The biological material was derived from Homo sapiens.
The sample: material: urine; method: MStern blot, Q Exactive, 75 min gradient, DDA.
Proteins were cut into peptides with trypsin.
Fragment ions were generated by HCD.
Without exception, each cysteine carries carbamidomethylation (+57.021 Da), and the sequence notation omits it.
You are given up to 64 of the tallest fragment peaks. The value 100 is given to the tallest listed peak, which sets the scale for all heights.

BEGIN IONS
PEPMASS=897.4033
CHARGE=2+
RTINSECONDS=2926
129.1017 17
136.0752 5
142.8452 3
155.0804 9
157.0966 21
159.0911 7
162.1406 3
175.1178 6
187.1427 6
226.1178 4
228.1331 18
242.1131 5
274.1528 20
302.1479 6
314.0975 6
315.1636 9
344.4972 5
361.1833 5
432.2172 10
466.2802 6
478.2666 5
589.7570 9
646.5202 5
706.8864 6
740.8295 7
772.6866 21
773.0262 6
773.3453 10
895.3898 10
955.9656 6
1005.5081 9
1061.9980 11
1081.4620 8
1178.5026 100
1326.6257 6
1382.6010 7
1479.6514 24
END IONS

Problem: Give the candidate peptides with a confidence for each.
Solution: [+43.0058]-LASPGFPGEYANDQER
Chance of being right: 0.90
Other possibilities: none

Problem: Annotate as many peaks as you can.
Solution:
y1: 175.12
y3: 432.22
y7: 895.39
y9: 1081.46
y10: 1178.50
y10^2: 589.76
y12: 1382.60
y13: 1479.65
b1: 157.10
b2: 228.13
b3: 315.16
a1: 129.10
int(PG): 155.08
int(SPG): 242.11
int(PGF): 302.15
imm(Y): 136.08

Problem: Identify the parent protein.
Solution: Mannan-binding lectin serine protease 2 (MASP2, O00187), residues 30 to 45.

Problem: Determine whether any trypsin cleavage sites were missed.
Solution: Zero missed sites.